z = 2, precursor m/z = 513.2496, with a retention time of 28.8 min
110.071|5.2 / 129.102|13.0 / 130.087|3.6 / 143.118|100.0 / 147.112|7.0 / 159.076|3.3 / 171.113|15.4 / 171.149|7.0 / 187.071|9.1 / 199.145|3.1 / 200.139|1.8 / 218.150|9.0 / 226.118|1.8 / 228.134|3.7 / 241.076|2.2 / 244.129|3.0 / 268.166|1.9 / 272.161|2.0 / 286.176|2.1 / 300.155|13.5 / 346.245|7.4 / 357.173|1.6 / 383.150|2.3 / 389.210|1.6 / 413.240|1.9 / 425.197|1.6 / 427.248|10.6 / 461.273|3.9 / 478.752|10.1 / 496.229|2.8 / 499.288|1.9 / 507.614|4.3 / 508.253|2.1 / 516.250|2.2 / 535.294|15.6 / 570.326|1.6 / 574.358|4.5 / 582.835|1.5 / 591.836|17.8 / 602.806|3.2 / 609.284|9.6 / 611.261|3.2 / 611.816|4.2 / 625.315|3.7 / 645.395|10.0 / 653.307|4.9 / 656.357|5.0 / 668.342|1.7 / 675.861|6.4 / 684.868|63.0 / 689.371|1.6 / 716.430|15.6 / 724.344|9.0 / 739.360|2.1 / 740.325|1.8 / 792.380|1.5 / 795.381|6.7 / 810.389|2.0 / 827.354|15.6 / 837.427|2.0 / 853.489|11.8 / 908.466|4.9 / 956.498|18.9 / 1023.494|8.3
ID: VVSMPSFCR (strong, 90%)
Elemental formula: C44H72N12O12S2
Calculated mass: 1024.4834 Da
Precursor error: +1.2 ppm
Explained intensity: 8%
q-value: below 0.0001
Organism: Akkermansia muciniphila
Neutral mass: 1024.485 Da
Annotated peaks: {"171.15": "a2", "199.15": "b2", "268.17": "b3-H2O", "286.18": "b3", "425.20": "y3", "609.28": "y5", "740.33": "y6", "827.35": "y7"}
Probable co-eluting peptide: GIGEILCHAAIDKAK (3+), giving y1 147.11, b2 171.11, y2 218.15, b3 228.13, y3 346.25, y4 461.27, y5 574.36, y6 645.40, y7 716.43, y8 853.49, y9 956.50

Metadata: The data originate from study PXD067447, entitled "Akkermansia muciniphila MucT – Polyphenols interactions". Sample: Akkermansia muciniphila ATCC BAA-835. Sample conditions: strain: MucT (ATCC BAA-835); material: cells; medium: basal medium; treatment: vehicle control; time: 21 h. Cleavage enzyme: trypsin. For these measurements the instrument was Orbitrap Exploris 480 and fragmentation was done by HCD.